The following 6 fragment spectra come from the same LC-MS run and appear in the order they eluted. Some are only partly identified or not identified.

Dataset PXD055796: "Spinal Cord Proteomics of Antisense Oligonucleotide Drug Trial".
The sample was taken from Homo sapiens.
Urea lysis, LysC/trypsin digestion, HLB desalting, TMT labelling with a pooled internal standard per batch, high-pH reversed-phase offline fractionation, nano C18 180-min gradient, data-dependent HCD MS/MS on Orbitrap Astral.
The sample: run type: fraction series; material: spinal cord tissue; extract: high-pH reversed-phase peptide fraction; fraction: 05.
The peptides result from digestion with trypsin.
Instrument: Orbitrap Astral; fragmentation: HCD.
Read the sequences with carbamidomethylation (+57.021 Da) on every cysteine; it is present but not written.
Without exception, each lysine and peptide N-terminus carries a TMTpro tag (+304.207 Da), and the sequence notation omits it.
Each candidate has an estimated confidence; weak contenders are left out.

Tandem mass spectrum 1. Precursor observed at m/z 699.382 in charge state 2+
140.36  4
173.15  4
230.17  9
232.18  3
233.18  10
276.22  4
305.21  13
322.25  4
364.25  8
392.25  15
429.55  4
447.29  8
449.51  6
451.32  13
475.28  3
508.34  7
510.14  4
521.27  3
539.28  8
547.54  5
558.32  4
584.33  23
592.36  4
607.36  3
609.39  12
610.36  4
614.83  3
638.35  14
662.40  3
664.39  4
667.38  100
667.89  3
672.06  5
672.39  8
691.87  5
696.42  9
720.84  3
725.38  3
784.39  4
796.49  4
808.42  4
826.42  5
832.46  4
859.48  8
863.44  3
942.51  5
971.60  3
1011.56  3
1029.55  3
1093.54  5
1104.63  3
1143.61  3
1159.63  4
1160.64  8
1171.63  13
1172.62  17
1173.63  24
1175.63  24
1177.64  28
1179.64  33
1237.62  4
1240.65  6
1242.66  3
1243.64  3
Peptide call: SM(ox)YSTGK (confidence 0.99)
Explained peaks: 451.32 is y1; 508.34 is y2; 609.39 is y3; 696.42 is y4; 859.48 is y5; 392.25 is b1; 539.28 is b2; 592.36 is y3-NH3; 475.28 is b2-CH4SO; 521.27 is b2-H2O; 638.35 is b3-CH4SO; 725.38 is b4-CH4SO; 826.42 is b5-CH4SO; 364.25 is a1; 667.38 is prec-CH4SO++; 305.21 is whole tag

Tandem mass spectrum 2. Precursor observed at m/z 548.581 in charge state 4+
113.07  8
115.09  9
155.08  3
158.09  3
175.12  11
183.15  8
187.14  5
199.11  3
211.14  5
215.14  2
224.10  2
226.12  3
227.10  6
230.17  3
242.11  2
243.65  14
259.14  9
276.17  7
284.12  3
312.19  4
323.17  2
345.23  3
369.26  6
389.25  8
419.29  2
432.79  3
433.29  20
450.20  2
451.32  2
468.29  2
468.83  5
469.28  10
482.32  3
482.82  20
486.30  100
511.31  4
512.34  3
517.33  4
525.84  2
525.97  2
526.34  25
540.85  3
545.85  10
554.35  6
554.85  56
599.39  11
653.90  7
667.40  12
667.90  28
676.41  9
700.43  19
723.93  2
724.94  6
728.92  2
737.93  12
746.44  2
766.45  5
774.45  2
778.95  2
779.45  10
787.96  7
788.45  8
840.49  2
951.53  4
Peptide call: KQVSGPER(cit)TIPITR (confidence 0.90)
Explained peaks: 175.12 is y1; 276.17 is y2; 389.25 is y3; 486.30 is y4; 243.65 is y4++; 599.39 is y5; 700.43 is y6; 369.26 is b1++; 433.29 is b2++; 482.82 is b3++; 526.34 is b4++; 554.85 is b5++; 667.90 is b7++; 746.44 is b8++; 158.09 is y1-NH3; 259.14 is y2-NH3; 468.29 is y4-H2O; 469.28 is y4-NH3; 840.49 is y7-NH3; 517.33 is b4-H2O++; 545.85 is b5-H2O++; 737.93 is b8-NH3++; 787.96 is b9-H2O++; 788.45 is b9-NH3++; 155.08 is int. GP; 183.15 is int. IP-CO; 187.14 is int. TI-CO; 199.11 is int. PE-CO; 211.14 is int. IP; 215.14 is int. TI; 224.10 is int. SGP-H2O; 227.10 is int. PE; 242.11 is int. SGP; 284.12 is int. GPE; 312.19 is int. TIP

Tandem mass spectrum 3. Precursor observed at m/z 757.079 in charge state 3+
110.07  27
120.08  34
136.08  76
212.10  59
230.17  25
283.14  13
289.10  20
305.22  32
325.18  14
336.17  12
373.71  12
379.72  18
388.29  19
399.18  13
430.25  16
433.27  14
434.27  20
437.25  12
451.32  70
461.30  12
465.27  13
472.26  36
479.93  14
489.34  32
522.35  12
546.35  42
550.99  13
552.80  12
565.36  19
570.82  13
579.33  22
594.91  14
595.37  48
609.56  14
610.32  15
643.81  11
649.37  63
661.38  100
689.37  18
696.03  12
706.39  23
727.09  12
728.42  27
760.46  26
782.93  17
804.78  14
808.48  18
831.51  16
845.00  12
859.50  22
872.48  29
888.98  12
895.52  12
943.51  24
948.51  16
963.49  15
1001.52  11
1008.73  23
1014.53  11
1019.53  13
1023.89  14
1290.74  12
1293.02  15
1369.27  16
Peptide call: AGIDPNAITYGYYNK picked at isotope +1 (confidence 0.90)
Explained peaks: 451.32 is y1; 565.36 is y2; 728.42 is y3; 948.51 is y5; 433.27 is b2; 546.35 is b3; 661.38 is b4; 872.48 is b6; 943.51 is b7; 283.14 is int. PNA; 136.08 is immonium Y; 305.22 is whole tag

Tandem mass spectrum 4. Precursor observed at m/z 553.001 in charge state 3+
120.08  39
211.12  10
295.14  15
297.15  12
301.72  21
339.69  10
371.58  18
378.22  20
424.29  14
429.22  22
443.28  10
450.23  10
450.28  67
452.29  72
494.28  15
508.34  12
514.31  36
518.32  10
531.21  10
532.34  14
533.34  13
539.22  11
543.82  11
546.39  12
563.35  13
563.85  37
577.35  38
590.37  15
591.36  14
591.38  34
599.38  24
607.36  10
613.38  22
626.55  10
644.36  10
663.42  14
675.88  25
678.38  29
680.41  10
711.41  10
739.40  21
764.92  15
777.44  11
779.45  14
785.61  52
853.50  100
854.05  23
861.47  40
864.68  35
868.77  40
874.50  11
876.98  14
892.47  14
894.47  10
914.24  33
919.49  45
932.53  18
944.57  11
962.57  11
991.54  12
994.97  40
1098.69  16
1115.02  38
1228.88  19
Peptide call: FPEVDVLTK picked at isotope +1 (confidence 0.40)
Explained peaks: 452.29 is b1; 678.38 is b3; 777.44 is b4; 892.47 is b5; 991.54 is b6; 424.29 is a1; 120.08 is immonium F

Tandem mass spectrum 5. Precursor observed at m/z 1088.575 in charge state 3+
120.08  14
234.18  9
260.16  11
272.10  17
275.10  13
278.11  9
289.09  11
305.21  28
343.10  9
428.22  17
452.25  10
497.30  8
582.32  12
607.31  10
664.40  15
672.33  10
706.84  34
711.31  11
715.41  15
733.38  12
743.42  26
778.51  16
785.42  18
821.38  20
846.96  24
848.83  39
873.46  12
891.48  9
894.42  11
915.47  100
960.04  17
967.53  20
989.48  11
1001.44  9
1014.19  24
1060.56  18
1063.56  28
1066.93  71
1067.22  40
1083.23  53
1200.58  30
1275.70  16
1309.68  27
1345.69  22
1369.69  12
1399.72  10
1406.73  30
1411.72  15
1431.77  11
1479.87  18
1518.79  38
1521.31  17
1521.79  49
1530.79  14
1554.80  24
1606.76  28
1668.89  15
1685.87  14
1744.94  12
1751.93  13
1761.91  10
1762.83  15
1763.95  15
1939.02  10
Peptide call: M(ox)YGISLCQAILDETKGDYEK picked at isotope +1 (confidence 0.70)
Explained peaks: 743.42 is y3; 915.47 is y5; 846.96 is y9++; 960.04 is y11++; 452.25 is b1; 672.33 is b3; 785.42 is b4; 1685.87 is b12; 1406.73 is b19++; 967.53 is b6-H2O; 305.21 is whole tag

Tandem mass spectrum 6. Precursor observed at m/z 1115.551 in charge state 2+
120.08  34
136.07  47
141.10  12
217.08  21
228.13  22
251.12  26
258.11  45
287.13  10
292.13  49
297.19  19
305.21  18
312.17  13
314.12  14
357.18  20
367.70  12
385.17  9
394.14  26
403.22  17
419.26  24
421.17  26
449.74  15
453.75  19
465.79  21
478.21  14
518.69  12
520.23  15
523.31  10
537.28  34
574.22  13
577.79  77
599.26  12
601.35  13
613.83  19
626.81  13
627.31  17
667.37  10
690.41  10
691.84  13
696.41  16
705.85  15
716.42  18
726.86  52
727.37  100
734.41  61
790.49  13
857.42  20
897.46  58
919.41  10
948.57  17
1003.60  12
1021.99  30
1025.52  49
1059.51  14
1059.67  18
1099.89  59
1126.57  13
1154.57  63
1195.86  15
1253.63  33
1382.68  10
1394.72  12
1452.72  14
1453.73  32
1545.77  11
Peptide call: no peptide assigned